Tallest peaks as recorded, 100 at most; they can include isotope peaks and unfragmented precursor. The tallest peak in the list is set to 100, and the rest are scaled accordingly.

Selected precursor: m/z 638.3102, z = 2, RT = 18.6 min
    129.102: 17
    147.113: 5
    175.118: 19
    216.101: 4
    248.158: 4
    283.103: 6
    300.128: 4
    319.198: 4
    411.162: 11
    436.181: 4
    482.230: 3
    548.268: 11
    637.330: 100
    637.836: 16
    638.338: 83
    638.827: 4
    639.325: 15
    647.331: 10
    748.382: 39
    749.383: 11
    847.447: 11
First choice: EGNQVTVNDATK (99%)
Modifications: none
Calculated mass: 1274.6103 Da
Matched intensity: 35%
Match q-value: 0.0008
Precursor neutral mass: 1274.606 Da
Residues the ladder does not order: E1-Q4, N8-D9
Assignments: y1 = 147.113 | y2 = 248.158 | y3 = 319.198 | y5 = 548.268 | y6 = 647.331 | y7 = 748.382 | y8 = 847.447 | y1-H2O = 129.102 | b3-H2O = 283.103 | b4-H2O = 411.162 | internal GNQ = 300.128 | y7 13C = 749.383

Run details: The sample was prepared from Nasonia vitripennis. Cleavage enzyme: trypsin. Spectra were acquired on Q Exactive HF.